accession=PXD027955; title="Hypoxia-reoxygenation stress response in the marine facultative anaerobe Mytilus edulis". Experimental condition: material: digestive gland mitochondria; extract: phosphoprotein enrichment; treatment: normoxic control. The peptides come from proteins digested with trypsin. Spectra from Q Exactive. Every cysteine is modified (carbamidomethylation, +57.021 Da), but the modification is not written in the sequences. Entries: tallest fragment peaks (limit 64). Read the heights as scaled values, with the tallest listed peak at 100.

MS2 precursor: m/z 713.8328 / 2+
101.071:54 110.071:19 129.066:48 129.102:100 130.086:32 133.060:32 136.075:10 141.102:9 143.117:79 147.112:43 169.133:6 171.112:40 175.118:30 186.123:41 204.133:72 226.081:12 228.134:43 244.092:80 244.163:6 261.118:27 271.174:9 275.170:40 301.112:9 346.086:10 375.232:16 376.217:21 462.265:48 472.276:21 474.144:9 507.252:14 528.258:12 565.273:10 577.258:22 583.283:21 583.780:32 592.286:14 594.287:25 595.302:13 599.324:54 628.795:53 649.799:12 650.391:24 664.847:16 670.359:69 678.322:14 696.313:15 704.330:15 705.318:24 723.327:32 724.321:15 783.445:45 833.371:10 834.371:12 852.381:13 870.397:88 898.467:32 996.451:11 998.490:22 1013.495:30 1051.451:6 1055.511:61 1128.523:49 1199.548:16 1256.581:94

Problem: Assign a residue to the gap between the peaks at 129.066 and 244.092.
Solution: Observed 115.026, residue mass 115.027, matched to aspartate (D).

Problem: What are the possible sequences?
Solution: GADQGKFEW[Dioxidation]TAGK (confidence 90%)

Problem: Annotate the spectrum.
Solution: 101.071 is a2; 129.066 is b2; 129.102 is y1-H2O; 130.086 is y1-NH3; 147.112 is y1; 186.123 is y2-H2O; 204.133 is y2; 226.081 is b3-H2O; 244.092 is b3; 275.170 is y3; 301.112 is internal DQG; 376.217 is y4; 528.258 is y9^2+; 577.258 is y5-NH3; 583.283 is y10-H2O^2+; 583.780 is y10-NH3^2+; 592.286 is y10^2+; 594.287 is y5; 649.799 is y11^2+; 704.330 is b7; 705.318 is p-NH3^2+; 723.327 is y6; 833.371 is b8; 852.381 is y7-H2O; 870.397 is y7; 998.490 is y8; 1051.451 is b9; 1055.511 is y9

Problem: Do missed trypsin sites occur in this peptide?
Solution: 1, on the C-terminal side of K6.

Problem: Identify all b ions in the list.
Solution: b2, b3, b7, b8 and b9.

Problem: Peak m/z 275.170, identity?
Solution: Peak at m/z 275.170, assigned y3: the last 3 residues (AGK), charge 1+.

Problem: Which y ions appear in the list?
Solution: y1, y2, y3, y4, y5, y6, y7, y8, y9, y10 and y11.